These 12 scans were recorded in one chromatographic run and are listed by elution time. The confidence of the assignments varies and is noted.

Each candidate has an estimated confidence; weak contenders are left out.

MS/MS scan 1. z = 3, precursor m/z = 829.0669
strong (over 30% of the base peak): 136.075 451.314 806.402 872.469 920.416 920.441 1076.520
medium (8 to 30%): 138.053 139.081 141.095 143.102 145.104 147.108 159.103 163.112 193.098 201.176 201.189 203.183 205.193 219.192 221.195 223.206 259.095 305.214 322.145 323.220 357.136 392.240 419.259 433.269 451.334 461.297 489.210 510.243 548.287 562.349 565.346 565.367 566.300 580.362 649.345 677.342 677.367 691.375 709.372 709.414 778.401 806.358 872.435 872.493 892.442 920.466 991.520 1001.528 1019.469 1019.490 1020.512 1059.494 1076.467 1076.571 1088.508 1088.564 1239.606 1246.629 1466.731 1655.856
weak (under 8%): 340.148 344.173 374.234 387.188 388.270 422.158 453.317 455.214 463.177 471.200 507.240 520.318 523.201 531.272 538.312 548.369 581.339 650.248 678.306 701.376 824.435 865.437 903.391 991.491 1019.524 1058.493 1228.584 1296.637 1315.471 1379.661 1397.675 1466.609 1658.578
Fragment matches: none made
Possible identities: unknown

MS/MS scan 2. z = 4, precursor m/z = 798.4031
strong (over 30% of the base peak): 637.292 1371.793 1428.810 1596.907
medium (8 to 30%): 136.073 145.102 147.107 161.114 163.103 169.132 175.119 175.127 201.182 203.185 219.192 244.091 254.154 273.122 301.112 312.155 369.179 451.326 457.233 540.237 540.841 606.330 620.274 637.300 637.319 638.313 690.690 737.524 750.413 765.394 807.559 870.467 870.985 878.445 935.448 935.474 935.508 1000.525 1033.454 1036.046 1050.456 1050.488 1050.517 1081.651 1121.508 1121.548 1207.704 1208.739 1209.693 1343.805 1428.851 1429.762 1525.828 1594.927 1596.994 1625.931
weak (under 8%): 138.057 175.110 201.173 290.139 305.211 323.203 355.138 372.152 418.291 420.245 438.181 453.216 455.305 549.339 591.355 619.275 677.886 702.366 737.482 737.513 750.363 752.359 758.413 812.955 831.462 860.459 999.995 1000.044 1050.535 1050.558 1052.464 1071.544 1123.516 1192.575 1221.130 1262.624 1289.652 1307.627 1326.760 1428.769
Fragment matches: y1 +R = 175.119 | y3 +YD = 453.216 | y4 +S = 540.237 | y5 +P = 637.292 | y6 +I = 750.363 | y7 +Q = 878.445 | y8 +G = 935.448 | y9 +N[Deamidated] = 1050.488 | y10 +A = 1121.508 | y11 +A = 1192.575 | b1 +[iTRAQ8plex]-K[iTRAQ8plex] = 737.513 | b3^2 +AT = 455.305 | b5^2 +GN = 540.841 | b6 +Q = 1208.739 | b7 +Y = 1371.793 | b8 +G = 1428.810 | b9 +P = 1525.828 | b10^2 +V = 812.955 | b11^2 +D = 870.467 | b19^2 = 1221.130 | y2-17 = 273.122 | y5-18 = 619.275 | y5-17 = 620.274 | y9-17 = 1033.454 | b7-17^2 = 677.886 | int GN[Deamidated]A = 244.091 | int PVD = 312.155 | int GPVD = 369.179 | int AN[Deamidated]GQ = 372.152 | immonium Y = 136.073 | tag ion = 305.211
Possible identities:
- [iTRAQ8plex]-K[iTRAQ8plex]ATGNQYGPVDSGN[Deamidated]AAN[Deamidated]GQIPSYDR, probability 50%
- [iTRAQ8plex]-K[iTRAQ8plex]ATGNQYGPVDSGNAAN[Deamidated]GQIPSYDR as its M+1 isotope, probability 30%
- [iTRAQ8plex]-K[iTRAQ8plex]ATGN[Deamidated]QYGPVDSGNAAN[Deamidated]GQIPSYDR, probability 5%

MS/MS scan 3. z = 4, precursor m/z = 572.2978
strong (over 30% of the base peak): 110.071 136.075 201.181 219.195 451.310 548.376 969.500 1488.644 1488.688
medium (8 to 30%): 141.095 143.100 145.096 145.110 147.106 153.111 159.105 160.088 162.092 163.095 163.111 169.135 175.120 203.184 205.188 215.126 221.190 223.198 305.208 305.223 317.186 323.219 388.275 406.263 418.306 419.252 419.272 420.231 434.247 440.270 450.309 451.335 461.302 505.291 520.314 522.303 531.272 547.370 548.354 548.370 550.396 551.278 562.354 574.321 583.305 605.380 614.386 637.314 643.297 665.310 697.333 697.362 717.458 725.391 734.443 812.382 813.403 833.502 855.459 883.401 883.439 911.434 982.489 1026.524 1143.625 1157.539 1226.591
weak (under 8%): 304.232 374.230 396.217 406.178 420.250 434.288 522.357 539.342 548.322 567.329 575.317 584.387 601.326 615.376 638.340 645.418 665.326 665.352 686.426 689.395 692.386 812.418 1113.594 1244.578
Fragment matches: y1 +K[iTRAQ8plex] = 451.310 | y2 +Y = 614.386 | b1 +[iTRAQ8plex]-R = 461.302 | b5 = 969.500 | b6 +G = 1026.524 | b7 +M = 1157.539 | b8 +S = 1244.578 | b10 +ED = 1488.644 | y1-17 = 434.288 | b8-18 = 1226.591 | immonium Y = 136.075 | tag ion = 305.208
Possible identities:
- [iTRAQ8plex]-RYTEN[Deamidated]GMSEDLAYK[iTRAQ8plex], probability 90%

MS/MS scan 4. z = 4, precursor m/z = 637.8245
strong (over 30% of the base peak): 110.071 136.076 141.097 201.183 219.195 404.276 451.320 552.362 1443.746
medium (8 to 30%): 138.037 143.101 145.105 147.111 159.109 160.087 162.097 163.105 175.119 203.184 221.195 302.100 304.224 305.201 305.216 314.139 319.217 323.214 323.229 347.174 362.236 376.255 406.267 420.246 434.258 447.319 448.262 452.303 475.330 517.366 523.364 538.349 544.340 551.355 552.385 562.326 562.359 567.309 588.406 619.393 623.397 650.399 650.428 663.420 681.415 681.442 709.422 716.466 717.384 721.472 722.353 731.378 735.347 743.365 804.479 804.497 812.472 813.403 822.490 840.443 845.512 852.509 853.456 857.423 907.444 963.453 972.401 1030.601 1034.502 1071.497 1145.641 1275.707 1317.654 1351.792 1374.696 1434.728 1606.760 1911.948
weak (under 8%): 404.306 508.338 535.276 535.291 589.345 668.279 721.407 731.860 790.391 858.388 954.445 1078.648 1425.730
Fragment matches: y1 +K[iTRAQ8plex] = 451.320 | y2 +T = 552.362 | y3 +A = 623.397 | y5 +DD = 853.456 | b1 +[iTRAQ8plex]-V = 404.276 | b2 +F = 551.355 | b3 +V = 650.428 | b5 +AT = 822.490 | b7 +HA = 1030.601 | b8 +N[Deamidated] = 1145.641 | b10 +GD = 1317.654 | b11 +G = 1374.696 | b12^2 +S = 731.378 | b16^2 = 963.453 | y4-17 = 721.407 | y7-18^2 = 535.276 | b5-18 = 804.497 | b12-18 = 1443.746 | b12-18^2 = 722.353 | b13-18 = 1606.760 | b16-18^2 = 954.445 | a2 = 523.364 | int ADD = 302.100 | immonium H = 110.071 | immonium Y = 136.076 | tag ion = 305.216
Possible identities:
- [iTRAQ8plex]-VFVATHAN[Deamidated]GDGSYADDATK[iTRAQ8plex], probability 95%

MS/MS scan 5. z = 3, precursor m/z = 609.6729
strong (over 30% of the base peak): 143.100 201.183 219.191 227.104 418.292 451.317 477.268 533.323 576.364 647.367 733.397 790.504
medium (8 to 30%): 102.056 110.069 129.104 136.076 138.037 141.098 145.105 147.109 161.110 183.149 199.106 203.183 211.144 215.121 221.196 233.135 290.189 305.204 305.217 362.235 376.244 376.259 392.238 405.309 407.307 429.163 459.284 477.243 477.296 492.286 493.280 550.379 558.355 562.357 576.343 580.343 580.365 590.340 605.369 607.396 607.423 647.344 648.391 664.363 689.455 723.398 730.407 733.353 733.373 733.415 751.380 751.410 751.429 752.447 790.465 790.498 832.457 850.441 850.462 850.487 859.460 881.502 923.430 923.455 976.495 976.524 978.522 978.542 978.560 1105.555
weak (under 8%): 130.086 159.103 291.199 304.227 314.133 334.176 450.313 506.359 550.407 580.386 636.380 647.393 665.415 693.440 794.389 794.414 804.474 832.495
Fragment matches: y1 +K[iTRAQ8plex] = 451.317 | y2 +E = 580.365 | y3 +I = 693.440 | y4 +P = 790.498 | b1 +[iTRAQ8plex]-G = 362.235 | b2 +D = 477.268 | b3 +L = 590.340 | b4 +G = 647.367 | b5 +M[Oxidation] = 794.414 | b6 +E = 923.455 | b5-64 = 730.407 | a3 = 562.357 | immonium E = 102.056
Possible identities:
- [iTRAQ8plex]-GDLGM[Oxidation]EIPIEK[iTRAQ8plex] as its M+1 isotope, probability 99%

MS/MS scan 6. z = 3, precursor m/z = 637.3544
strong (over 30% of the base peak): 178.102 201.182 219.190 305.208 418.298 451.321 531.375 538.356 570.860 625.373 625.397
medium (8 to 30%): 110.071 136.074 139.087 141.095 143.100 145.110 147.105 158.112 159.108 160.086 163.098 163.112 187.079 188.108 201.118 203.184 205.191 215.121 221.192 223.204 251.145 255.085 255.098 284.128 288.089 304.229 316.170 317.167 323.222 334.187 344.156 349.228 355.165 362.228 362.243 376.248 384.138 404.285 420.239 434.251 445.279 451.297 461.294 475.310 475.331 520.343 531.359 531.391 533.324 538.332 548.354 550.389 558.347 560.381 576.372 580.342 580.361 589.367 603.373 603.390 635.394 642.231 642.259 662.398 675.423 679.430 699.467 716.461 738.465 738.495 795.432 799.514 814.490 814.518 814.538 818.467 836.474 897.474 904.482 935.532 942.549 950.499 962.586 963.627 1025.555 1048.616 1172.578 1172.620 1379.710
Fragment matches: y1 +K[iTRAQ8plex] = 451.321 | y2 +S = 538.356 | y3 +S = 625.373 | y4 +L = 738.465 | y7 +GN[Deamidated]D = 1025.555 | y11 = 1379.710 | b1 +[iTRAQ8plex]-L = 418.298 | b2 +L = 531.375 | b4 +PA = 699.467 | b5 +D = 814.490 | b7 +AG = 942.549 | b9 +N[Deamidated]D = 1172.620 | y2-18 = 520.343 | y5-17 = 836.474 | y6-18 = 950.499
Possible identities:
- [iTRAQ8plex]-LLPADAGN[Deamidated]DLSSK[iTRAQ8plex], probability 85%

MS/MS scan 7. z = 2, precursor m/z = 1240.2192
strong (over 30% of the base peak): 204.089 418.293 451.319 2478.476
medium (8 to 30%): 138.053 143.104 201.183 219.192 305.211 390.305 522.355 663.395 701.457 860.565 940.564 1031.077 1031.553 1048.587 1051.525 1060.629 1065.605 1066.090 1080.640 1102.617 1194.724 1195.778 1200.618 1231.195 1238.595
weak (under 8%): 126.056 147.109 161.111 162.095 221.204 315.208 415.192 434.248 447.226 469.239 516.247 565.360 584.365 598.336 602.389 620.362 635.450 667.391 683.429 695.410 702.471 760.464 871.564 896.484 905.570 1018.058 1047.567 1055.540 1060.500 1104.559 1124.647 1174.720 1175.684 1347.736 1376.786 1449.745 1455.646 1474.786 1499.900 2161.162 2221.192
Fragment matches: y1 +K[iTRAQ8plex] = 451.319 | y2 +A = 522.355 | y3 +L = 635.450 | y6 +PGA = 860.565 | y18^2 = 1031.077 | b1 +[iTRAQ8plex]-I = 418.293 | b3 +PS = 602.389 | b4 +V = 701.457 | b6 +GL = 871.564 | b3-18 = 584.365 | b4-18 = 683.429 | a1 = 390.305 | p-17^2 = 1231.195
Possible identities:
- [iTRAQ8plex]-IPSVGLGTFQAENPGALAK[iTRAQ8plex] as its M+1 isotope, probability 85%

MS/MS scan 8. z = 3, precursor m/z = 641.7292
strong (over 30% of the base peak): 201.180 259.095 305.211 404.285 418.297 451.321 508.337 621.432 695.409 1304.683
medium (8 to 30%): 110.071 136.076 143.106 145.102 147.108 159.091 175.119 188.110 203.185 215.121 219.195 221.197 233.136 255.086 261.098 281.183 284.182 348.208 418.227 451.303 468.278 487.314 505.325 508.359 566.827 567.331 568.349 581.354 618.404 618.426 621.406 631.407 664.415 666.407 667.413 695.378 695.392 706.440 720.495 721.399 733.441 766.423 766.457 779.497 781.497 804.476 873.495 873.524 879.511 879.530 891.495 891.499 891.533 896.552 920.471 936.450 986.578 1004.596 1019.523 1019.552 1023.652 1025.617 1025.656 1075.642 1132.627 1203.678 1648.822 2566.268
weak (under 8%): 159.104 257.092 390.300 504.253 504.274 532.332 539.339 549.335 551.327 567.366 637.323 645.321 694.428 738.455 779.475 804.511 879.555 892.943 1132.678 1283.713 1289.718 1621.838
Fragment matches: y1 +K[iTRAQ8plex] = 451.321 | y2 +G = 508.337 | y3 +I = 621.432 | y4 +V = 720.495 | b1 +[iTRAQ8plex]-I = 418.297 | b2 +S = 505.325 | b3 +I = 618.404 | b4 +N[Deamidated] = 733.441 | b5 +A = 804.476 | b6 +S = 891.499 | b7 +L = 1004.596 | b8 +A = 1075.642 | b10 +GA = 1203.678 | b2-18 = 487.314 | b6-18 = 873.495 | b7-18 = 986.578 | a1 = 390.300 | tag ion = 305.211
Possible identities:
- [iTRAQ8plex]-ISIN[Deamidated]ASLAGAVIGK[iTRAQ8plex], probability 99%

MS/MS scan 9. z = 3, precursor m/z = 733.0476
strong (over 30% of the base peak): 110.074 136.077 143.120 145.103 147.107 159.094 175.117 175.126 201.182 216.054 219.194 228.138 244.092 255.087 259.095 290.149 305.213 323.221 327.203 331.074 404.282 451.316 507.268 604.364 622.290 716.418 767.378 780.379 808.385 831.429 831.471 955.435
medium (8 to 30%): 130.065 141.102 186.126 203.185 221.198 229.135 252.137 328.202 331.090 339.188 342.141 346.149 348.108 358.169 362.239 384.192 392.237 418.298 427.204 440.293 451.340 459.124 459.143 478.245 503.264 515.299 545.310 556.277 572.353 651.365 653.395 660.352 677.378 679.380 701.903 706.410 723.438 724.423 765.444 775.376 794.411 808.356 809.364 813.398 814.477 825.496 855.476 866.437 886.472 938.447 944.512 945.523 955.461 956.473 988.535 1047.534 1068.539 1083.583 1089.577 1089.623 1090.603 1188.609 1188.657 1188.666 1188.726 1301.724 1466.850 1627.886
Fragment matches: y1 +R = 175.117 | y5 = 572.353 | y7 +GS = 716.418 | y8 +N[Deamidated] = 831.429 | y9 +L = 944.512 | b1 +[iTRAQ8plex]-S = 392.237 | b2 +D = 507.268 | b3 +D = 622.290 | b4 +W = 808.385 | b5 +F = 955.435 | b6 +L = 1068.539 | a4 = 780.379 | immonium W = 159.094 | tag ion = 305.213
Possible identities:
- [iTRAQ8plex]-SDDWFLNALN[Deamidated]GSGLLNR, probability 45%
- [iTRAQ8plex]-SDDWFLNALNGSGLLN[Deamidated]R, probability 45%

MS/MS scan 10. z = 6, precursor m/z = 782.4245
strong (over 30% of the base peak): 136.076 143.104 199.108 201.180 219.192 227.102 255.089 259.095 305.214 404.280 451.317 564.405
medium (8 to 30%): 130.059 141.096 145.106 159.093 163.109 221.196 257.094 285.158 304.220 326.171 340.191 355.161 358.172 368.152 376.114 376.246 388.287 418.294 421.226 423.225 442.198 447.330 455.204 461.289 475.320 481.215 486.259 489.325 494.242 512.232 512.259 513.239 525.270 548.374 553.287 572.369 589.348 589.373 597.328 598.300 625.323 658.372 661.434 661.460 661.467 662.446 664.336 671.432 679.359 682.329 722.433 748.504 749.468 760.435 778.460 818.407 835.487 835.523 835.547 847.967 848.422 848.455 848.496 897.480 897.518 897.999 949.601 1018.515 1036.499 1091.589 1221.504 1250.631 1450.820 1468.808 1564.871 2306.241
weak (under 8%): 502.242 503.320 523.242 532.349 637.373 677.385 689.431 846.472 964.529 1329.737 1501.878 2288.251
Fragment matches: y1 +K[iTRAQ8plex] = 451.317 | y2 +L = 564.405 | y3 +P = 661.460 | y5 +SS = 835.523 | b1 +[iTRAQ8plex]-V = 404.280 | b2 +A = 475.320 | b6 = 848.455 | b9 +TSK[iTRAQ8plex] = 1468.808 | b11^2 +PE = 847.967 | b12^2 +V = 897.480 | b4-18 = 658.372 | b8-18 = 1018.515 | b9-18 = 1450.820 | a2 = 447.330 | int LGN = 285.158 | int PEV = 326.171 | int PEVP = 423.225 | int PELDGL = 625.323 | immonium Y = 136.076 | tag ion = 305.214
Possible identities:
- [iTRAQ8plex]-VANSGDTSK[iTRAQ8plex]PEVPELDGLGYMEDVSGSLGNLLSSPLK[iTRAQ8plex] as its M+1 isotope, probability 80%
- [iTRAQ8plex]-VANSGDTSK[iTRAQ8plex]PEVPELDGLGYMEDVSGSLGN[Deamidated]LLSSPLK[iTRAQ8plex], probability 10%
Either deamidation, or the instrument picked a heavier isotope.

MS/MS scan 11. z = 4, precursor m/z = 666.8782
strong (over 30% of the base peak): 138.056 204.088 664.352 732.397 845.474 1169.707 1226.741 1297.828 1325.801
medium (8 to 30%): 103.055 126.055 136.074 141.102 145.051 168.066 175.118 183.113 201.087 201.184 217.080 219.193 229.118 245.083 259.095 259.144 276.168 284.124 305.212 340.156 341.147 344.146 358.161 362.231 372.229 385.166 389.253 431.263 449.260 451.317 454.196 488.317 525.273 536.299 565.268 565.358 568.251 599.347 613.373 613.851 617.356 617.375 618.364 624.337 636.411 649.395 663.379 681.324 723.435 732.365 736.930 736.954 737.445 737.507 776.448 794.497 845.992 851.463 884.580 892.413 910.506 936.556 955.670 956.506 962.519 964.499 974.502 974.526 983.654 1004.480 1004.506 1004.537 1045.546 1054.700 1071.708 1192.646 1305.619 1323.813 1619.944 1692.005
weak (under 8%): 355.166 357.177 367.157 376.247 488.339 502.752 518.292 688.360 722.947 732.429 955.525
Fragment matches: y1 +R = 175.118 | y2 +T = 276.168 | y3 +L = 389.253 | y4 +V = 488.317 | y5 +E = 617.356 | y6 +N[Deamidated] = 732.397 | y7 +L = 845.474 | y8 +E = 974.526 | y9 +A = 1045.546 | y17^2 = 964.499 | b1 +[iTRAQ8plex]-K[iTRAQ8plex] = 737.507 | b2 +F = 884.580 | b3 +V = 983.654 | b4 +A = 1054.700 | b5 +D = 1169.707 | b6 +G = 1226.741 | b7 +V = 1325.801 | b8^2 +F = 736.930 | b9 +F = 1619.944 | b10^2 +A = 845.992 | b11^2 +E = 910.506 | y2-17 = 259.144 | y3-17 = 372.229 | y5-18 = 599.347 | y8-18 = 956.506 | a3 = 955.670 | int AE = 201.087 | int LN[Deamidated] = 229.118 | int N[Deamidated]EV = 344.146 | int ELN[Deamidated] = 358.161 | tag ion = 305.212
Possible identities:
- [iTRAQ8plex]-K[iTRAQ8plex]FVADGVFFAELN[Deamidated]EVLTR, probability 99%

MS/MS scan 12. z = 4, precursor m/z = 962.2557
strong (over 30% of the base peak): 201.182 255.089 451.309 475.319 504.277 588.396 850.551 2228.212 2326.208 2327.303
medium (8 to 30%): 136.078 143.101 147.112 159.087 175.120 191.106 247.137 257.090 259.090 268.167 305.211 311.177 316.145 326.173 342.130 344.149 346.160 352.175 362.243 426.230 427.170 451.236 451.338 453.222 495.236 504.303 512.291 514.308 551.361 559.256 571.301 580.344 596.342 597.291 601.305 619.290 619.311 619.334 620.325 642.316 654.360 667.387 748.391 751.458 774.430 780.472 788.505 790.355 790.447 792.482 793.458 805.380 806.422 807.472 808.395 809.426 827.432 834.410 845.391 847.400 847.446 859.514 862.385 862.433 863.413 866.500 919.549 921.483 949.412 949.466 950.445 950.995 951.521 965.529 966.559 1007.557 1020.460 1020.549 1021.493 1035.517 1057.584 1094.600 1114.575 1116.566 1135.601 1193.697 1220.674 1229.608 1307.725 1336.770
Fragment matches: y1 +R = 175.120 | y4 +TVE = 504.277 | y5 +N[Deamidated] = 619.311 | y6 +W = 805.380 | y9 +ASG = 1020.460 | b2 +[iTRAQ8plex]-GI = 475.319 | b3 +L = 588.396 | b4 +Y = 751.458 | b7 +VDE = 1094.600 | b9 +VN = 1307.725 | b14^2 = 950.995 | b15^2 +L = 1007.557 | b17 +VD = 2228.212 | b17^2 = 1114.575 | b19^2 +VL = 1220.674 | y5-18 = 601.305 | y7-17 = 845.391 | immonium Y = 136.078 | tag ion = 305.211
Possible identities:
- [iTRAQ8plex]-GILYVDEVNLLDDHLVDVLLDSAASGWN[Deamidated]TVER, probability 90%

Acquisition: The material is from Arachis hypogaea. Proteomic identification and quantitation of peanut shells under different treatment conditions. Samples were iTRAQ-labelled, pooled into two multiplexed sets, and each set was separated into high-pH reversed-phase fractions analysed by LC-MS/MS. Conditions of this sample: run type: fraction series; material: shell; extract: high-pH reversed-phase peptide fraction; itraq channels: mixed treatment conditions. Cleavage enzyme: trypsin. The spectra were recorded on TripleTOF 5600.